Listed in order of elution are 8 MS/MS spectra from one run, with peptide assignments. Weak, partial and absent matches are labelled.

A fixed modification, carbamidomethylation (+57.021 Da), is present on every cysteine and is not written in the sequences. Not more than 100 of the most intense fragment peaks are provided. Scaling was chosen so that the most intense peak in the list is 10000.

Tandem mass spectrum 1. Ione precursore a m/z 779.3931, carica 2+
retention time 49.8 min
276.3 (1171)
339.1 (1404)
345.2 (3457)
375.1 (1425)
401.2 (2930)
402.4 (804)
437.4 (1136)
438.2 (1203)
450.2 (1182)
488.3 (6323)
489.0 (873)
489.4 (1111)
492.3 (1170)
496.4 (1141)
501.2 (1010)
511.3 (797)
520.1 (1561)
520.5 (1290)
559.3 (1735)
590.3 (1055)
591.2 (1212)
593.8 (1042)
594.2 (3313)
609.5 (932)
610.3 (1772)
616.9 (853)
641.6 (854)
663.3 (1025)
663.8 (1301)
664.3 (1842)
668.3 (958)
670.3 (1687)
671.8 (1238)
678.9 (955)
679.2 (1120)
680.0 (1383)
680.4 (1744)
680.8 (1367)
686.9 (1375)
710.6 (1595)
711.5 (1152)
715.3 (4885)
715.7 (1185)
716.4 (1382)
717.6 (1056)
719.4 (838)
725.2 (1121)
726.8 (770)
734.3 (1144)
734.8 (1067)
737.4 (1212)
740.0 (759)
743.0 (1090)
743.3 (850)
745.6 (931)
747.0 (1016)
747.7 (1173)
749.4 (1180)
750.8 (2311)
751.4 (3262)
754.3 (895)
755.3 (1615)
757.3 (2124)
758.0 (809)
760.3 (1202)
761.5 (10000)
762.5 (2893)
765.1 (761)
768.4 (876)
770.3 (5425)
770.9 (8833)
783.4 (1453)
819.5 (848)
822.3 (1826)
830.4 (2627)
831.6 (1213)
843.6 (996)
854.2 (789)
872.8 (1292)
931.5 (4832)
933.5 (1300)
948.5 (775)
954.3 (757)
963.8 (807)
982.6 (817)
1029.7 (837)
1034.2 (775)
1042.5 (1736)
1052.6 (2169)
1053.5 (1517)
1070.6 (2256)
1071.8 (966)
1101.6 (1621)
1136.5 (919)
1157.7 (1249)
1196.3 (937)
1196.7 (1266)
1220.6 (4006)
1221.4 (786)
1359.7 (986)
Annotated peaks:
401.2	y3
488.3	y4
559.3	y5
715.3	y7
830.4	y8
931.5	y9
1101.6	y11
1359.7	y14
680.4	y14^2
1070.6	b12
496.4	b6-H2O
610.3	b7-NH3
982.6	b11-NH3
1052.6	b12-H2O
770.3	parent-H2O^2
402.4	y3 isotope
831.6	y8 isotope
1053.5	b12-H2O isotope
Peptide call: VVSGNGLTN[Deamidated]GVASPER
Match probability: 99%
Precursor mass error: -5.0 ppm | Cleavages seen: 8 of 15 | Protein's organism: Prymnesium parvum

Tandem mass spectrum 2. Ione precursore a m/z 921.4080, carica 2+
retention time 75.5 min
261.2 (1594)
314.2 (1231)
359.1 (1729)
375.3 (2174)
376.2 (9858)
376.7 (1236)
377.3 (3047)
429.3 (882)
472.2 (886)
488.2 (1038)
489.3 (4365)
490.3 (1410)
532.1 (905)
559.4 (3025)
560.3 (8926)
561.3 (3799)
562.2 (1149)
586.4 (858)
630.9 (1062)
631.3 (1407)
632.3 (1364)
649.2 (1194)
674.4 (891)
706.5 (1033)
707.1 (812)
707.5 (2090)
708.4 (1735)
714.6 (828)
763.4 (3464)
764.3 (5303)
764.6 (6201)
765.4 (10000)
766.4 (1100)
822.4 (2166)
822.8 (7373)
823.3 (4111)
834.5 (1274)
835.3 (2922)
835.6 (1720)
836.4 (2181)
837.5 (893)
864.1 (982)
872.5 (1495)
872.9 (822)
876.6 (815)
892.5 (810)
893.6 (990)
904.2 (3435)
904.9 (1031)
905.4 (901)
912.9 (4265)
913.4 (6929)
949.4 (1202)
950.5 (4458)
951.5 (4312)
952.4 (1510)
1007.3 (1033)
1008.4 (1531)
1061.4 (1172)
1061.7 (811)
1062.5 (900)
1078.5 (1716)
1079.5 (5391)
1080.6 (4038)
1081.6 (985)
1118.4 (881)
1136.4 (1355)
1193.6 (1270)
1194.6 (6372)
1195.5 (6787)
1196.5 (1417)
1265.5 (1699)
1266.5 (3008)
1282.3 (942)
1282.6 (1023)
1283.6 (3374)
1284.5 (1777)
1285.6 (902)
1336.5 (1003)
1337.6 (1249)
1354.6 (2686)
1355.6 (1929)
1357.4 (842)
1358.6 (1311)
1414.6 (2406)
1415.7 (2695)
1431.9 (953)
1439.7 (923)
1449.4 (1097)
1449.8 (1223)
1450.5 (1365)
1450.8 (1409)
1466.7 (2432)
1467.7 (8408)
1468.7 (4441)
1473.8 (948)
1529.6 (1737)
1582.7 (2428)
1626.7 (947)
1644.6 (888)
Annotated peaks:
261.2	y3
375.3	y4
488.2	y5
559.4	y6
706.5	y7
763.4	y8
834.5	y9
949.4	y10
1078.5	y11
1193.6	y12
707.5	y14^2
822.8	y16^2
314.2	b3
429.3	b4
649.2	b6
764.3	b7
1008.4	b9
1079.5	b10
1136.4	b11
1283.6	b12
1354.6	b13
1467.7	b14
631.3	b6-H2O
1061.4	b10-H2O
1265.5	b12-H2O
1336.5	b13-H2O
1337.6	b13-NH3
1439.7	a14
912.9	parent-H2O^2
1080.6	b10 isotope
1284.5	b12 isotope
1355.6	b13 isotope
1468.7	b14 isotope
Peptide call: VVDN[Deamidated]GYDEDAGFAINGGK
Match probability: 85%
Not ruled out: other 15%
Precursor mass error: -5.5 ppm | Cleavages seen: 13 of 17

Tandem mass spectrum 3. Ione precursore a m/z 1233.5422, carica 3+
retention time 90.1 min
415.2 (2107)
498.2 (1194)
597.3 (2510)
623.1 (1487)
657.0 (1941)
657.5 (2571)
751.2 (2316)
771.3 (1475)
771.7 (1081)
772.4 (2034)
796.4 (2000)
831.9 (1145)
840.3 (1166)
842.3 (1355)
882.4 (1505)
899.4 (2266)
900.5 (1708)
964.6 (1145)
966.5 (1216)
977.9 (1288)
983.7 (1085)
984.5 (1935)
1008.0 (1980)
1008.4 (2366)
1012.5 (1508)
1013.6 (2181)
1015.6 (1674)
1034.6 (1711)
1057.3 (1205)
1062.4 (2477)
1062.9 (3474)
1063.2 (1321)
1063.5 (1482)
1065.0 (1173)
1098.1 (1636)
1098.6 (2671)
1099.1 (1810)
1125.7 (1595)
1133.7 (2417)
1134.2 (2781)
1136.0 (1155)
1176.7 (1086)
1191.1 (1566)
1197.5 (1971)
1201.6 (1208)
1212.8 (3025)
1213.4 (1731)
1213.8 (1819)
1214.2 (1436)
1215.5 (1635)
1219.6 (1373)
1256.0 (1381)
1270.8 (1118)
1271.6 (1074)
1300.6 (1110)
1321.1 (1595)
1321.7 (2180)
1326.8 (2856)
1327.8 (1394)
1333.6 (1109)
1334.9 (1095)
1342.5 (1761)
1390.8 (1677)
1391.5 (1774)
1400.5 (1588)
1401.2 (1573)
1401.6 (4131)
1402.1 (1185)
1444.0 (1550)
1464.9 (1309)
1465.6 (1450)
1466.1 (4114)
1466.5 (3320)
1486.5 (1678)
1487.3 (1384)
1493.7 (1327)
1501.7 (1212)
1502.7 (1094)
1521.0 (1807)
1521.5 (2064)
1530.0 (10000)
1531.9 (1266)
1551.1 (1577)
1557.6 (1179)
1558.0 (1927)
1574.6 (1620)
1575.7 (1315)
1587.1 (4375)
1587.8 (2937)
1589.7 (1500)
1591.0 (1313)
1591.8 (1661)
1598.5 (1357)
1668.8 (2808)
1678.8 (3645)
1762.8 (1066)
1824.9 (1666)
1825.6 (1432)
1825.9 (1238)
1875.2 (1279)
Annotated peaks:
657.5	y6
772.4	y7
900.5	y8
1013.6	y9
1326.8	y12
1591.8	y15
796.4	y15^2
1034.6	y19^2
1062.9	y20^2
1098.6	y21^2
1134.2	y22^2
1191.1	y23^2
1321.7	y25^2
1401.6	y26^2
1466.1	y27^2
1501.7	y28^2
1530.0	y29^2
1587.1	y30^2
1668.8	y31^2
1574.6	b15
1762.8	b34^2
1486.5	b14-NH3
1557.6	b15-NH3
1678.8	y16 or b32^2
1327.8	y12 isotope
1575.7	b15 isotope
Peptide call: ASGFYNGAECTCNAAGTCQSAGHISIIQN[Deamidated]GWAPAR
Match probability: 35%
Not ruled out: other 65%

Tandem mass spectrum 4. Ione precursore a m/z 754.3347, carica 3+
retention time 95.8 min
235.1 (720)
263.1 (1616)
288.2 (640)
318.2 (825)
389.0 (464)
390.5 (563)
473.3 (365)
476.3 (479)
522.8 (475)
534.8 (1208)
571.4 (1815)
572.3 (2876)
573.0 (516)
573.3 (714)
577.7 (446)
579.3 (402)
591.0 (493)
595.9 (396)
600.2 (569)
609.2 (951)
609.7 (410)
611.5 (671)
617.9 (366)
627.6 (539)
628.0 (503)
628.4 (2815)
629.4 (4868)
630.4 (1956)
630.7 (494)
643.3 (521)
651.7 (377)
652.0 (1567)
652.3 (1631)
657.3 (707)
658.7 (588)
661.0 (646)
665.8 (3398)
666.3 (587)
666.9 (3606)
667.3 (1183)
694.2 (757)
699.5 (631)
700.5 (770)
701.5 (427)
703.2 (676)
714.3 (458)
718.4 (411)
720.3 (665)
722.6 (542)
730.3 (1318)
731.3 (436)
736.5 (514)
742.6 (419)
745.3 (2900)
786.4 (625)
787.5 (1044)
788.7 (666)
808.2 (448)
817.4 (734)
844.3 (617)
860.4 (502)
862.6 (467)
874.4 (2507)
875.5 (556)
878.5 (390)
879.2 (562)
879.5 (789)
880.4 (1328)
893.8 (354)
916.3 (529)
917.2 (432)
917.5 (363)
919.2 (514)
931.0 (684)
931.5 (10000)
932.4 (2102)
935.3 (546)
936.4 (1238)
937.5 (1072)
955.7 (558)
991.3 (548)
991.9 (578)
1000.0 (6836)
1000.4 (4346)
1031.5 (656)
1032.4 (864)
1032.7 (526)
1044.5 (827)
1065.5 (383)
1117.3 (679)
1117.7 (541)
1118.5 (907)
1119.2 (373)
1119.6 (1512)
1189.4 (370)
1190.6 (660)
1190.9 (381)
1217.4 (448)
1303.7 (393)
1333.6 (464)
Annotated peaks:
643.3	y5
730.3	y6
817.4	y7
874.4	y8
931.5	y9
1044.5	y10
522.8	y10^2
1000.0	y19^2
666.9	y19^3
1065.5	y20^2
263.1	b2
1032.4	b9
1217.4	b11
609.2	b11^2
665.8	b12^2
235.1	a2
731.3	y6 isotope
875.5	y8 isotope
932.4	y9 isotope
Peptide call: MMPDYHGLSANIGGSSSDFFK
Match probability: 99%
Precursor mass error: -4.7 ppm | Cleavages seen: 9 of 20 | Protein's organism: Prymnesium parvum

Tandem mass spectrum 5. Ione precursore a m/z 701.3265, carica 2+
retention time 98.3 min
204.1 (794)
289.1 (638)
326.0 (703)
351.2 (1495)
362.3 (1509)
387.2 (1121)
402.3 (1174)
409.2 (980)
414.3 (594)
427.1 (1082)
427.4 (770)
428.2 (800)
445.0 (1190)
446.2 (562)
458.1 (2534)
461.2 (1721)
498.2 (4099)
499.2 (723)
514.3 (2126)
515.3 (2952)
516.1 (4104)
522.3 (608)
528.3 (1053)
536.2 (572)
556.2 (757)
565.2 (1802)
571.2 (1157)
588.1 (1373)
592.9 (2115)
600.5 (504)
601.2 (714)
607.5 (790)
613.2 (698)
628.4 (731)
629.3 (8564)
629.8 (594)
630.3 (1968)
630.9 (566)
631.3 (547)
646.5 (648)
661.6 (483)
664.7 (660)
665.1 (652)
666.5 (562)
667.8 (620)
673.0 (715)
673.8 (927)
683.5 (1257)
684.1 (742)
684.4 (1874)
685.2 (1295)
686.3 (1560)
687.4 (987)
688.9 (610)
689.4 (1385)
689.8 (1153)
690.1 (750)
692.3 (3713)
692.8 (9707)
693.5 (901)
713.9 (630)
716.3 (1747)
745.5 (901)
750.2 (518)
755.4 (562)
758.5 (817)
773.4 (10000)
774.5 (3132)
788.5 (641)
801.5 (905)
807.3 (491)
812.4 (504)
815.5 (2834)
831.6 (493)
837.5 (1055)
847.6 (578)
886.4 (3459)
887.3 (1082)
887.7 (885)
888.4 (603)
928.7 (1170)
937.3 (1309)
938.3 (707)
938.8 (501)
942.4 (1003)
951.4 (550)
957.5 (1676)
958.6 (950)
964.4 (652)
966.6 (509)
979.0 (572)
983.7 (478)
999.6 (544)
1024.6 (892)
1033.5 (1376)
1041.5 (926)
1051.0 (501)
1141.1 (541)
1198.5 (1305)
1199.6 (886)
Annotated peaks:
204.1	y2
351.2	y3
514.3	y4
601.2	y5
716.3	y6
773.4	y7
387.2	y7^2
886.4	y8
957.5	y9
516.1	b5
629.3	b6
686.3	b7
801.5	b8
888.4	b9
1198.5	b11
755.4	y7-H2O
1041.5	y10-NH3
427.1	b4-H2O
498.2	b5-H2O
1033.5	b10-H2O
692.3	parent-H2O^2
774.5	y7 isotope
887.3	y8 isotope
958.6	y9 isotope
1199.6	b11 isotope
Peptide call: [Formyl]-VDTTAIGDSYFGK
Match probability: 90%
Precursor mass error: -5.4 ppm | Cleavages seen: 8 of 12 | Protein's organism: Prymnesium parvum

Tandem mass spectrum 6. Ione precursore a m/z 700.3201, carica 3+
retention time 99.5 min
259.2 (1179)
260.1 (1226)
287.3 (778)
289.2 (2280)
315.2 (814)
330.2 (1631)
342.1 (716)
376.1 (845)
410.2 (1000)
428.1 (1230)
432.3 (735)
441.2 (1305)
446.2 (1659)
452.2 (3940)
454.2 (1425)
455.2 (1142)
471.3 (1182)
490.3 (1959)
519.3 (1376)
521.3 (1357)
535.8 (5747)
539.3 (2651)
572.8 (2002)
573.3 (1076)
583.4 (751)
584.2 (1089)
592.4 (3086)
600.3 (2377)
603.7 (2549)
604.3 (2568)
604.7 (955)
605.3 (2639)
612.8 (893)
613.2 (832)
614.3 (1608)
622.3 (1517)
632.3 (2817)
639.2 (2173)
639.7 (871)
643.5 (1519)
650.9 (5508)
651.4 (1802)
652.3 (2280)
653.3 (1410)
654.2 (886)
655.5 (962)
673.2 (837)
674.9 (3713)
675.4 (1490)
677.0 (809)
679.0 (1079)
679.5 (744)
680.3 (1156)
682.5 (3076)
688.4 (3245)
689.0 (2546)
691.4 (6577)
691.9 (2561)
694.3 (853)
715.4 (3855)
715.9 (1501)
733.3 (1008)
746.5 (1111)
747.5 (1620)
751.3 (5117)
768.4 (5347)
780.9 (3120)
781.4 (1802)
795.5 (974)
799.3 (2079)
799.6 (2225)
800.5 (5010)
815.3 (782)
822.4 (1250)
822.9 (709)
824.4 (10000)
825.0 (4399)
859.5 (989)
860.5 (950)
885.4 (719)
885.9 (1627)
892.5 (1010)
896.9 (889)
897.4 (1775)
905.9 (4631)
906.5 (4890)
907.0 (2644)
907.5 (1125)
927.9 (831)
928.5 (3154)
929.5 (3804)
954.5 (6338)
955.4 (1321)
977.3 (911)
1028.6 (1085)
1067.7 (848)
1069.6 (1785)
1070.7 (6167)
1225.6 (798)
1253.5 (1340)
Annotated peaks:
432.3	y4
680.3	y6
751.3	y7
822.4	y8
572.8	y11^2
622.3	y12^2
650.9	y13^2
715.4	y14^2
780.9	y15^2
824.4	y16^2
905.9	y17^2
289.2	b2
452.2	b3
539.3	b4
799.3	b6
603.7	b10^2
639.2	b11^2
674.9	b12^2
733.3	y7-H2O
1225.6	y12-H2O
815.3	y16-H2O^2
652.3	b5-H2O
521.3	b4-H2O or y15^3
Peptide call: [Formyl]-FLYSMEGVNHAAAM[Oxidation]TGEVK
Match probability: 85%
Not ruled out: other 15%
Precursor mass error: -5.5 ppm | Cleavages seen: 12 of 18 | Protein's organism: Prymnesium parvum

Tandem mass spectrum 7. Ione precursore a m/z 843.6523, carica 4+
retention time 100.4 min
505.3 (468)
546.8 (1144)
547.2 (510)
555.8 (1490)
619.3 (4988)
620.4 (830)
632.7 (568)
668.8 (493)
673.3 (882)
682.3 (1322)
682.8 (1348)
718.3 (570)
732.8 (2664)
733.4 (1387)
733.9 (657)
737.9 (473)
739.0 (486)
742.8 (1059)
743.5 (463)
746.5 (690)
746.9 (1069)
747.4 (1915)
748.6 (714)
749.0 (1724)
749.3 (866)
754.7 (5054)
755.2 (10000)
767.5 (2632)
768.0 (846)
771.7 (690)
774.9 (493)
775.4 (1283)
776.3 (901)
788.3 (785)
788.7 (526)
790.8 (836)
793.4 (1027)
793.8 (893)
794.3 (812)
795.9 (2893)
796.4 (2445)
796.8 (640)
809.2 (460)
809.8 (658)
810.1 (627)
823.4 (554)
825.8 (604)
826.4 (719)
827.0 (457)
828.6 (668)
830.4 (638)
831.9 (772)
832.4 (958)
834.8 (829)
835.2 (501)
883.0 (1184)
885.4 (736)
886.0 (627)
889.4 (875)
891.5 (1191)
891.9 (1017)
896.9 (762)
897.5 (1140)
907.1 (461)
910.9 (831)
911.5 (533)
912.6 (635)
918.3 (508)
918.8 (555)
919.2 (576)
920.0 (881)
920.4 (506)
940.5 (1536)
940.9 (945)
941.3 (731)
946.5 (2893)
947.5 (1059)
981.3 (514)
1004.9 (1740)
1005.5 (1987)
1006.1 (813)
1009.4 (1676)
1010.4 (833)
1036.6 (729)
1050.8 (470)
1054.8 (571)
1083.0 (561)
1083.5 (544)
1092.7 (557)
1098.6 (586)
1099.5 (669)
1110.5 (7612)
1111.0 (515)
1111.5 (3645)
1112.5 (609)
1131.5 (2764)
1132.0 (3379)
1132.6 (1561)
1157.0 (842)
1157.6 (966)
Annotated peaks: none made
Peptide call: unknown

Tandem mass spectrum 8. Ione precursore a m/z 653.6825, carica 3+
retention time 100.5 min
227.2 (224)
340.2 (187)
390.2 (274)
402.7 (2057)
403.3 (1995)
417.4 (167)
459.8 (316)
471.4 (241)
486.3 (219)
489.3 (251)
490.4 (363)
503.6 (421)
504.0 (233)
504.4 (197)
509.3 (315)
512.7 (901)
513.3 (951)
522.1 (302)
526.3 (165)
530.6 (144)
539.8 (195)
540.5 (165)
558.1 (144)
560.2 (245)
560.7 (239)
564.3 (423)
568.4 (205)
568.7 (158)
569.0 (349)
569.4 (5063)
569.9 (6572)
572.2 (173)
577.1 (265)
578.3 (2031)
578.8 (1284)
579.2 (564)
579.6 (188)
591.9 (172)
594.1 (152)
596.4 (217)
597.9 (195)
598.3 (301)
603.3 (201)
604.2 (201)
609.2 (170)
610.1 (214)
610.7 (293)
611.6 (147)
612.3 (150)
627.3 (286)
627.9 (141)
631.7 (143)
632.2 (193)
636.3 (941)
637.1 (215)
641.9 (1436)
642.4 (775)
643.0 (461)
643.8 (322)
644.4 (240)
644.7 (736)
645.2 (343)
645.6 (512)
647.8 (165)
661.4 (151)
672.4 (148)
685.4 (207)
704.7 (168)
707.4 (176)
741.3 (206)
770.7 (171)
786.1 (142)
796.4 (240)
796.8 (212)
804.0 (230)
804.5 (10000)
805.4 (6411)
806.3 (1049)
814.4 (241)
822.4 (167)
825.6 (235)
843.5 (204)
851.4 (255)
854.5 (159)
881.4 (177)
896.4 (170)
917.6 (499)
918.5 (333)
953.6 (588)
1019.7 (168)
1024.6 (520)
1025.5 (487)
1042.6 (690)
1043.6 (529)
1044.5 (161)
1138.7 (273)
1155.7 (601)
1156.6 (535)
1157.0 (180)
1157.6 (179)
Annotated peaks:
489.3	y5
636.3	y6
804.5	y8
402.7	y8^2
917.6	y9
627.3	b6
1042.6	b10
1155.7	b11
578.3	b11^2
1024.6	b10-H2O
512.7	b10-H2O^2
1138.7	b11-NH3
569.4	b11-H2O^2
805.4	y8 isotope
918.5	y9 isotope
1043.6	b10 isotope
1156.6	b11 isotope
Peptide call: PLESVTINSTIPAFVGGEK
Match probability: 99%
Precursor mass error: -5.3 ppm | Cleavages seen: 5 of 18 | Protein's organism: Prymnesium parvum

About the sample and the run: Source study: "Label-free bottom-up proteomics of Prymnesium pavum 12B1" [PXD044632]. The material is from Prymnesium parvum. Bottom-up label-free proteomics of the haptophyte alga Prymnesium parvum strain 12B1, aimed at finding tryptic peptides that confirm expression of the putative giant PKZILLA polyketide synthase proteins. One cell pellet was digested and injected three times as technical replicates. The sample: strain: 12B1; material: lyophilized cell pellet; extract: tryptic peptides (urea/SDS lysate). Protease used: trypsin. MS2 spectra: CID, acquired on Orbitrap Fusion. Fragment masses are of low resolution, good to about 0.5 m/z.